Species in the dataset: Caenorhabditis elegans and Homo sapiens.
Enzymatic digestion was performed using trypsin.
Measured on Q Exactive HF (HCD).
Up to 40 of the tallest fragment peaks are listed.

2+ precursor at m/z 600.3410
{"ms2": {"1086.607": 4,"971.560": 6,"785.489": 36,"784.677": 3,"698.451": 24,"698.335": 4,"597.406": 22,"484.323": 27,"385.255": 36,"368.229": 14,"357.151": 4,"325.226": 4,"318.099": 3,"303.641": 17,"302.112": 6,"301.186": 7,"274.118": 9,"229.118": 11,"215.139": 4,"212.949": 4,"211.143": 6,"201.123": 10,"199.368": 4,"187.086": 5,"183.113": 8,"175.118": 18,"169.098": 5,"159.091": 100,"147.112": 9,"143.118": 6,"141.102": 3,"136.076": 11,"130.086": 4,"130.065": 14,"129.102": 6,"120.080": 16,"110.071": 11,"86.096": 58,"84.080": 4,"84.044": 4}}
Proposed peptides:
1. LDWSTLVPLR (secure)
Formula: C56H90N14O15
Protein: Beta-galactosidase-1-like protein 2 (GLB1L2, Q8IW92)
Protein's organism: Homo sapiens
Observed mass: 1198.667 Da
Residues the ladder does not order: L1-D2, P8-L9
Annotation: y1 = 175.118, y3 = 385.255, y4 = 484.323, y5 = 597.406, y6 = 698.451, y7 = 785.489, y8 = 971.560, b2 = 229.118, y3-NH3 = 368.229, a2 = 201.123, internal PL = 211.143, internal TL = 215.139, internal WS = 274.118, internal DW = 302.112, immonium L/I = 86.096, immonium W = 159.091